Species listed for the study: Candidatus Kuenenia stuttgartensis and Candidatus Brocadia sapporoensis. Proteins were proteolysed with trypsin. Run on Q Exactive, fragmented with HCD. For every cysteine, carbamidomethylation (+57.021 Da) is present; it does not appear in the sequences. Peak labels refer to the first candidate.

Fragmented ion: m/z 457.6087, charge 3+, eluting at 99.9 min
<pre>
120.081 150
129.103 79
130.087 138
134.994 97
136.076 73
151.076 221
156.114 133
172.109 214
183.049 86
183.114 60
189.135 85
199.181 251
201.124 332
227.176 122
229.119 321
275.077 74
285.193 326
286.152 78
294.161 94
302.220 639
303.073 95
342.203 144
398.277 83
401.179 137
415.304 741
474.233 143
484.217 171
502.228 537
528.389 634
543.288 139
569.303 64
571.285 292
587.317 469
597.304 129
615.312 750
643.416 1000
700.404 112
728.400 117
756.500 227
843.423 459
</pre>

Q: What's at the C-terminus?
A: R = arginine.

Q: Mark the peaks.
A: 189.135 y1 +R[Methyl]; 302.220 y2 +L; 415.304 y3 +I; 528.389 y4 +L; 643.416 y5 +D; 756.500 y6 +L; 286.152 b2 +ER; 401.179 b3 +D; 502.228 b4 +T; 615.312 b5 +L; 728.400 b6 +L; 843.423 b7 +D; 172.109 y1-NH3; 285.193 y2-NH3; 398.277 y3-NH3; 484.217 b4-H2O; 597.304 b5-H2O; 474.233 a4; 587.317 a5; 700.404 a6; 199.181 internal LL-CO; 201.124 internal LD-CO; 227.176 internal LL; 229.119 internal LD; 342.203 internal LLD

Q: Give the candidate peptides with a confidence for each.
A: ERDTLLDLILR[Methyl] (confidence 0.90)

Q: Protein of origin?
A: RidA family protein (KsCSTR_11150, Q1PYJ8, Kuenenia stuttgartiensis), residues 24 to 34.

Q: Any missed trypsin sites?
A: 1; cleavage was missed after R2.